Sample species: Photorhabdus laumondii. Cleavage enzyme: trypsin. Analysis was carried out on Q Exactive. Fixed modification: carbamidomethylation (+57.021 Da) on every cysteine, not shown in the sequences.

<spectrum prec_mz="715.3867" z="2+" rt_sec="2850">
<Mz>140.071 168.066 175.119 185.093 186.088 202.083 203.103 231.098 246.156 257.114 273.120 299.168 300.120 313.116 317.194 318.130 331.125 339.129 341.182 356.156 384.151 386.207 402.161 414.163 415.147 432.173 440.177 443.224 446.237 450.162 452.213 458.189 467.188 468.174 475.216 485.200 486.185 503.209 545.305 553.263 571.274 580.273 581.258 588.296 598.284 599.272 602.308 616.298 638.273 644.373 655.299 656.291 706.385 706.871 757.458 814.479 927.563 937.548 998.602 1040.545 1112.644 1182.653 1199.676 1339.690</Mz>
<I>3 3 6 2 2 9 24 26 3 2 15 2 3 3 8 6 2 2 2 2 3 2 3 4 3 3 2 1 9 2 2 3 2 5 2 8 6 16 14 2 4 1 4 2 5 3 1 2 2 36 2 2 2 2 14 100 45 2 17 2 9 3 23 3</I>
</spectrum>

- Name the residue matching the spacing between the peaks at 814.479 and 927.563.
  A difference of 113.084 is observed; it matches leucine or isoleucine (L/I), residue mass 113.084.

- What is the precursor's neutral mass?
  That works out to 1428.759 Da: (m/z − 1.00728) × 2.

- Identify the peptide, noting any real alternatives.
  1) TESNALGIVVEAAR (high)

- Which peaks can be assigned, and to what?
  814.479 y8 | 927.563 y9 | 644.373 y6 | 231.098 b2 | 203.103 a2 | 1199.676 y12 | 998.602 y10 | 503.209 b5 | 273.120 internal SNA | 757.458 y7 | 545.305 y5 | 1112.644 y11 | 202.083 internal SN | 446.237 y4 | 317.194 y3 | 485.200 b5-H2O | 318.130 b3 | 486.185 b5-NH3 | 175.119 y1 | 598.284 b6-H2O | 414.163 b4-H2O | 300.120 b3-H2O | 432.173 b4 | 415.147 b4-NH3 | 599.272 b6-NH3 | 313.116 internal ESN-H2O | 1182.653 y12-NH3 | 246.156 y2 | 402.161 internal ESNA | 616.298 b6 | 656.291 b7-NH3 | 706.385 parent-H2O++ | 475.216 a5 | 386.207 internal SNAL | 299.168 internal NAL | 706.871 parent-NH3++ | 588.296 a6 | 655.299 b7-H2O | 186.088 internal NA | 331.125 internal ESN

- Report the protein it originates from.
  Uridine phosphorylase (GPY51_17930, A0A6L9JMS2), residues 235 to 248.

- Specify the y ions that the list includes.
  y1, y2, y3, y4, y5, y6, y7, y8, y9, y10, y11 and y12.